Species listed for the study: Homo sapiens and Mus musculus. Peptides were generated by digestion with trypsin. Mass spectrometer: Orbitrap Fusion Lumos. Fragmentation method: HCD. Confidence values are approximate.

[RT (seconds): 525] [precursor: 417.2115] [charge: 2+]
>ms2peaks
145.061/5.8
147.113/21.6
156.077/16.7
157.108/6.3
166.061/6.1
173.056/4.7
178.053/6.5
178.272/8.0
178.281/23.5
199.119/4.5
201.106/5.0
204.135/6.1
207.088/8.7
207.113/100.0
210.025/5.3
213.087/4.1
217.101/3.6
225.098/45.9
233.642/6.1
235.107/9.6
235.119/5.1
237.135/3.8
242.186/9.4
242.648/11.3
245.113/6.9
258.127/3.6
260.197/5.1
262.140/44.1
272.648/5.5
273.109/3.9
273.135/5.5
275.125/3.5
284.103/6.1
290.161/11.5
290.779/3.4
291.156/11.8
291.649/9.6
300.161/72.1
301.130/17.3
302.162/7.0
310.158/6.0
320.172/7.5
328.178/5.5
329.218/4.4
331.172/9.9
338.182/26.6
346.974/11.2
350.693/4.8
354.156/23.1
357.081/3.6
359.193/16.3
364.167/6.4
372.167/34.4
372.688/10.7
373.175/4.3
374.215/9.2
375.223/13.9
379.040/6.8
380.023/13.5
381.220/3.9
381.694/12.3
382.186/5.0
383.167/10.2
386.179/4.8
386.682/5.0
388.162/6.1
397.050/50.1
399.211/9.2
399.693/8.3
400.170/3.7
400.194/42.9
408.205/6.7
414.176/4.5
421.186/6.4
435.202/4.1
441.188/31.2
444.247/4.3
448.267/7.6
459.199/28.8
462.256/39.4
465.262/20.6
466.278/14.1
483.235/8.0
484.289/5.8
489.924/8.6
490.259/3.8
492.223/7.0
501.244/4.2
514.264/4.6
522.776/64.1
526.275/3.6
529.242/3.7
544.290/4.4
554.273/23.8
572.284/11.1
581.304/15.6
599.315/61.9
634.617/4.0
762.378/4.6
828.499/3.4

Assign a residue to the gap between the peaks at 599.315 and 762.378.
That is a gap of 163.063, so it matches tyrosine (Y) (residue mass 163.063).

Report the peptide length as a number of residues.
Residues: 7.

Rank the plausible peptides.
AYHSLKD
Certainty: high

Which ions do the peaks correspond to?
207.113,a2
300.161,y5^2
599.315,y5
225.098,HS internal
262.140,y2
462.256,y4
372.167,b3
441.188,b4-18
459.199,b4
338.182,HSL internal
554.273,b5-18
354.156,b3-18
301.130,YH internal
581.304,y5-18
466.278,HSLK internal
375.223,y3
381.694,y6^2
291.156,y5-18^2
572.284,b5
372.688,y6-18^2
291.649,y5-17^2
235.107,b2
242.186,LK internal
207.088,HS-18 internal
320.172,HSL-18 internal
245.113,y2-17
408.205,p-18^2
388.162,YHS internal
273.135,YH-28 internal
350.693,b6^2
762.378,y6
329.218,SLK internal
544.290,a5
373.175,y6-17^2
444.247,y4-18
501.244,YHSL internal

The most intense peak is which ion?
What appears at m/z 207.113 is a2, namely the first 2 residues (AY), charge 1+, minus CO.